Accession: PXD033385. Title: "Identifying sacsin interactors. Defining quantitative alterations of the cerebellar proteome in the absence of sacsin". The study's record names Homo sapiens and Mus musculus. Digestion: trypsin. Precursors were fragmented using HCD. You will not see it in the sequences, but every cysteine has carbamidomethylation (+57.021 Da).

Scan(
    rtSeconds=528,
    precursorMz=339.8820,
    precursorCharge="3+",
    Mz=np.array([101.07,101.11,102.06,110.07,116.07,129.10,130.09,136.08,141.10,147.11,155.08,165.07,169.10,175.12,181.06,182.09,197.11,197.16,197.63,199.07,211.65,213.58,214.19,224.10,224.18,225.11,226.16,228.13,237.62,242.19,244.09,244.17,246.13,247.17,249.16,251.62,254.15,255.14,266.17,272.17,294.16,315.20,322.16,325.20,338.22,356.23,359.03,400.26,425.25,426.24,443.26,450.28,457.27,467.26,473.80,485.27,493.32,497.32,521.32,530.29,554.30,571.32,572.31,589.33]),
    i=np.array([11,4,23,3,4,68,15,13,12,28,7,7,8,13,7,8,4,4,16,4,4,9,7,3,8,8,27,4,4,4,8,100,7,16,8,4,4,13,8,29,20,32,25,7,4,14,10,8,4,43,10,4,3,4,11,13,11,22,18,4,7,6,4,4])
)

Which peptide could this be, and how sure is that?
1. APRPVPKPR - very high

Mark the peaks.
175.12 y1
272.17 y2
400.26 y3
497.32 y4
249.16 y4 2+
473.80 y8 2+
169.10 b2
325.20 b3
521.32 b5
141.10 a2
493.32 a5
101.11 Imm-K

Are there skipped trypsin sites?
No, none.